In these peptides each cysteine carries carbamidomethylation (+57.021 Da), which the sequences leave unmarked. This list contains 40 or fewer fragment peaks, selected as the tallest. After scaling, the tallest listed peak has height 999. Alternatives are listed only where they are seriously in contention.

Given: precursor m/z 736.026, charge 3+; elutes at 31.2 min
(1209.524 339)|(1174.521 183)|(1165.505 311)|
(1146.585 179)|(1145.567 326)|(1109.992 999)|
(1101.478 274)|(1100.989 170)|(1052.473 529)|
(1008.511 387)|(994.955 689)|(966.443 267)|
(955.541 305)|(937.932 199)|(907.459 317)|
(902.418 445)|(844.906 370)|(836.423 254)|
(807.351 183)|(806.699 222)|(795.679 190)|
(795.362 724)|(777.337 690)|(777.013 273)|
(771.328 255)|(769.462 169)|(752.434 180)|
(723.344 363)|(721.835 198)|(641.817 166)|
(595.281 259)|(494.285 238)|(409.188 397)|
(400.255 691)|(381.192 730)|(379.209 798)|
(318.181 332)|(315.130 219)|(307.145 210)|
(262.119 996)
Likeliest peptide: SQYANAMEGDALWQQLPVGK
Match confidence: 60%
Lower-ranked matches: something else, probability 40%
Observed mass: 2205.056 Da
Peak identities:
400.255 y4
769.462 y7
955.541 y8
752.434 y7-NH3
Likely interfering peptide: GFGFIAQDDGGADVFCHHTAIQTDGFR, 4+, precursor 735.58. Ions: b3 262.119, y3 379.209, b4 409.188, y5 595.281, y6 723.344, y7 836.423, y8 907.459, y9 1008.511, y10 1145.567

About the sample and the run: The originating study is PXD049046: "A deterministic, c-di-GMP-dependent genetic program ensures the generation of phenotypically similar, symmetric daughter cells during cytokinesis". The sample was taken from Myxococcus xanthus. Experimental condition: material: cells; treatment: biotin 100 µM and cephalexin 35 µg/ml; time: 4 h; medium: 1% CTT liquid medium; extract: streptavidin enrichment of biotinylated proteins, on-bead tryptic digest. The peptides result from digestion with trypsin. The fragmentation method was HCD, and the measurements were made on Orbitrap Exploris 480.